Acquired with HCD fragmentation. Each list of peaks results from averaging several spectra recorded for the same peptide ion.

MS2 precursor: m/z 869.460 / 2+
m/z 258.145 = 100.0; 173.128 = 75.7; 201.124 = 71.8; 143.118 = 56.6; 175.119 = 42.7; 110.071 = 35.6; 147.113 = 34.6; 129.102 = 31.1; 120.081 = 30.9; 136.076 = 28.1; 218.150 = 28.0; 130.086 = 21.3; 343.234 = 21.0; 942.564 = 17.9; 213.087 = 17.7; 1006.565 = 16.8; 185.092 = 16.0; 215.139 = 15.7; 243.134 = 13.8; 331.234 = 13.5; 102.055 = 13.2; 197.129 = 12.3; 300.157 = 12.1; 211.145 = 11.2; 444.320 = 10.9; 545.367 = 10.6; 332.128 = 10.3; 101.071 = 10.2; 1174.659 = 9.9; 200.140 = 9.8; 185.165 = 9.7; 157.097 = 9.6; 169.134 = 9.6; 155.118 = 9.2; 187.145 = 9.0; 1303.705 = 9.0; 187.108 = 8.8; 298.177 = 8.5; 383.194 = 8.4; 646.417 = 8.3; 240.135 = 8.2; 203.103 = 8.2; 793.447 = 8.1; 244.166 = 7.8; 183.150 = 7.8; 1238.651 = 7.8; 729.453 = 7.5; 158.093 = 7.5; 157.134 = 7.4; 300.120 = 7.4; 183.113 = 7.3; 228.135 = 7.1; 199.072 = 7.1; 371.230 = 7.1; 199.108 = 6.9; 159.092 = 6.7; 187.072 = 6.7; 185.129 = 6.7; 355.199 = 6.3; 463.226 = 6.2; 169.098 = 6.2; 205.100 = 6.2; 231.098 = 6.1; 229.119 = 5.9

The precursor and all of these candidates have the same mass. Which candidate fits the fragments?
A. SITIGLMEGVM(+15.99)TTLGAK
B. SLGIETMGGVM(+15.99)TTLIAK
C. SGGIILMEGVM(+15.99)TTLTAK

SLGIETMGGVM(+15.99)TTLIAK, candidate B.

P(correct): 99%
Ion assignments: 258.15 is b3 | 173.13 is a2 | 201.12 is b2 | 147.11 is y1 | 129.10 is y1-H2O | 218.15 is y2 | 130.09 is y1-NH3 | 343.23 is a4 | 942.56 is y10-CH4SO | 213.09 is ET-H2O internal | 1006.57 is y10 | 185.09 is TT-H2O internal | 215.14 is TL internal | 243.13 is IE internal | 331.23 is y3 | 102.06 is imm E | 197.13 is TL-H2O internal | 300.16 is GIE internal | 444.32 is y4 | 545.37 is y5 | 1174.66 is y12-CH4SO | 200.14 is y2-H2O | 157.10 is GV internal | 187.15 is TL-CO internal | 1303.71 is y13-CH4SO | 646.42 is y6 | 240.14 is b3-H2O | 203.10 is TT internal | 793.45 is y7 | 1238.65 is y12 | 729.45 is y7-CH4SO | 157.13 is IA-CO internal | 183.11 is b2-H2O | 371.23 is b4 | 185.13 is IA internal | 463.23 is M(+15.99)TTL internal | 231.10 is ET internal